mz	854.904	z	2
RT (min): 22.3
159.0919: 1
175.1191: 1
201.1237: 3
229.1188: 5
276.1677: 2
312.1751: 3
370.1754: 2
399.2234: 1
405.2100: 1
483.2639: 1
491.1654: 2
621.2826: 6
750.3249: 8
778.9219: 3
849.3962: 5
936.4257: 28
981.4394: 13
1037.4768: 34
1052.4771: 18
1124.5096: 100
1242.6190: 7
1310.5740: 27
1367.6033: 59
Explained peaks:
m/z 175.12: y1
m/z 276.17: y2
m/z 405.21: y3
m/z 621.28: y5
m/z 750.32: y6
m/z 849.40: y7
m/z 936.43: y8
m/z 1037.48: y9
m/z 1124.51: y10
m/z 1310.57: y11
m/z 1367.60: y12
m/z 229.12: b2
m/z 399.22: b4
m/z 201.12: a2
m/z 159.09: imm W
ID: DLLGWSTSVESEETR
Confidence: secure
Could also be: none
Elemental formula: C72H113N19O29; Matched intensity: 85%; Backbone bonds with an ion: 12 of 14; Precursor neutral mass: 1707.793 Da; Stretches of unproven order: D1-L2, S11-E12

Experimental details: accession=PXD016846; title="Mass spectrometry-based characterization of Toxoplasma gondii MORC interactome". Species listed for the study: Toxoplasma gondii RH and Toxoplasma gondii PRU. Sample details: genotype: HA-Flag-tagged MORC, ku80 knockout; material: parasite cell extract, affinity purified eluate gel band; treatment: anti-FLAG pull-down of MORC. Enzyme used for proteolysis: trypsin.